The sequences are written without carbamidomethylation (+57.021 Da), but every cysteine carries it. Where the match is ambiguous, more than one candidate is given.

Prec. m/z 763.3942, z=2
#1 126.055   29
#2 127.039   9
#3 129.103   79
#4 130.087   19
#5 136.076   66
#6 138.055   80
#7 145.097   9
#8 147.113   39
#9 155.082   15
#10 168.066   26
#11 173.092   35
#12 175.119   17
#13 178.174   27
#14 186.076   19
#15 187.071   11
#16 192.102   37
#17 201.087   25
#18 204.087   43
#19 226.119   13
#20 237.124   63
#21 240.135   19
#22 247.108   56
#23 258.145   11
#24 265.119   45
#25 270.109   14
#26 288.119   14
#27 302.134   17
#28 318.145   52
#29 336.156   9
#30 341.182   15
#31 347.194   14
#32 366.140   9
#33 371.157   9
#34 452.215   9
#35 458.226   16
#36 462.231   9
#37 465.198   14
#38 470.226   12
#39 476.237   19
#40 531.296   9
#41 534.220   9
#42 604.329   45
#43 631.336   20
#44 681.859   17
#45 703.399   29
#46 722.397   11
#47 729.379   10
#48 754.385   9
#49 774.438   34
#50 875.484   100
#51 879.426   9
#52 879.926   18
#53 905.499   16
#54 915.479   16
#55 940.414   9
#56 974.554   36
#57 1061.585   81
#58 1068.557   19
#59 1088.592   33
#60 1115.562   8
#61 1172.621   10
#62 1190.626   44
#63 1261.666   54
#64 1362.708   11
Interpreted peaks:
y_1: 147.113
y_3: 347.194
y_4: 476.237
y_5: 604.329
y_6: 703.399
y_7: 774.438
y_8: 875.484
y_9: 974.554
y_10: 1061.585
y_10^2+: 531.296
y_11: 1190.626
y_12: 1261.666
y_12^2+: 631.336
y_13: 1362.708
y_13^2+: 681.859
b_2: 265.119
b_3: 336.156
b_4: 465.198
y_1-H2O: 129.103
y_1-NH3: 130.087
y_2-H2O: 258.145
y_4-H2O: 458.226
y_11-H2O: 1172.621
b_2-H2O: 247.108
b_3-H2O: 318.145
b_5-H2O: 534.220
a_2: 237.124
precursor-H2O^2+: 754.385
internal TA-CO: 145.097
internal TA-H2O: 155.082
internal TA: 173.092
internal AE: 201.087
internal AES-H2O: 270.109
internal AES: 288.119
internal TAE: 302.134
Y immonium: 136.076
Sequence: YTAESVTAVKEAEK
Chance of being right: 99%
Mods: none | Chemical formula: C66H108N16O25 | Monoisotopic mass: 1524.7672 Da | Mass error: +4.4 ppm | Explained intensity: 68% | Bonds covered: 12 of 13 | Precursor neutral mass: 1524.774 Da | Residues the ladder does not order: A12-E13

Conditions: The digest was prepared with trypsin. Spectra were acquired by HCD fragmentation; the instrument was Orbitrap Fusion Lumos.